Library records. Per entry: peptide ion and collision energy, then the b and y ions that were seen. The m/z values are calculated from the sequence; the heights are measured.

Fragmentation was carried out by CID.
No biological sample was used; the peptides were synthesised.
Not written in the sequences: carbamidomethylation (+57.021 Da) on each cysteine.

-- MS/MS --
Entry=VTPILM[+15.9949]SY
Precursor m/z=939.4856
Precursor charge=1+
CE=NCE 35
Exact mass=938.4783
#|Product m/z|Abundance|label
1|411.260|1|b4
2|416.149|3|y3
3|524.344|6|b5
4|529.233|8|y4
5|671.380|17|b6
6|739.370|100|y6
7|758.412|16|b7

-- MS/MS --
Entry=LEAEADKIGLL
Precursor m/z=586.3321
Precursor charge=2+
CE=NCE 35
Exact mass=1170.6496
#|Product m/z|Abundance|label
1|243.134|47|b2
2|245.186|6|y2
3|272.197|2|y5++
4|302.207|6|y3
5|314.171|17|b3
6|329.710|2|y6++
7|415.292|16|y4
8|435.732|7|b8++
9|443.214|21|b4
10|464.243|12|b9++
11|465.269|13|y9++
12|514.251|17|b5
13|520.785|69|b10++
14|529.790|14|y10++
15|543.386|12|y5
16|629.278|22|b6
17|658.413|37|y6
18|729.451|48|y7
19|757.373|17|b7
20|858.493|24|y8
21|870.457|28|b8
22|927.478|23|b9
23|929.530|100|y9
24|1040.562|27|b10
25|1058.573|3|y10

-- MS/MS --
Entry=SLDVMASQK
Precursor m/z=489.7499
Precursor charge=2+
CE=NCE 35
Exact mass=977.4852
#|Product m/z|Abundance|label
1|147.113|2|y1
2|201.123|28|b2
3|275.171|2|y2
4|316.150|22|b3
5|362.203|20|y3
6|389.692|7|y7++
7|415.219|20|b4
8|433.241|21|y4
9|446.234|3|y8++
10|546.259|10|b5
11|564.281|40|y5
12|617.296|11|b6
13|663.349|22|y6
14|704.328|2|b7
15|778.376|100|y7
16|832.387|5|b8

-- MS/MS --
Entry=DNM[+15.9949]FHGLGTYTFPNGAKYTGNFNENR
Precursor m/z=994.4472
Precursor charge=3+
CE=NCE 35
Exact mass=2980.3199
#|Product m/z|Abundance|label
1|289.162|5|y2
2|331.124|5|b5++
3|377.113|10|b3
4|397.183|3|y6++
5|418.204|5|y3
6|524.181|5|b4
7|532.247|10|y4
8|557.749|5|y9++
9|576.743|3|b10++
10|621.797|15|y10++
11|627.266|8|b11++
12|657.315|10|y11++
13|661.240|18|b5
14|679.316|8|y5
15|685.826|13|y12++
16|700.801|13|b12++
17|718.261|13|b6
18|742.847|13|y13++
19|749.327|8|b13++
20|791.374|100|y14++
21|793.359|13|y6
22|806.348|10|b14++
23|831.345|26|b7
24|834.859|10|b15++
25|850.380|38|y7
26|864.908|23|y15++
27|870.378|10|b16++
28|888.367|38|b8
29|915.432|8|y16++
30|934.425|33|b17++
31|951.428|85|y8
32|1015.957|8|b18++
33|1047.487|13|y18++
34|1066.481|10|b19++
35|1075.998|85|y19++
36|1094.991|3|b20++
37|1114.491|74|y9
38|1132.540|28|y20++
39|1152.013|15|b21++
40|1152.478|41|b10
41|1161.051|62|y21++
42|1225.547|5|b22++
43|1229.580|59|y22++
44|1242.586|18|y10
45|1253.526|13|b11
46|1282.569|5|b23++
47|1303.115|15|y23++
48|1313.623|13|y11
49|1347.090|8|b24++
50|1370.645|10|y12
51|1400.594|26|b12
52|1484.688|3|y13
53|1581.740|21|y14
54|1739.748|3|b16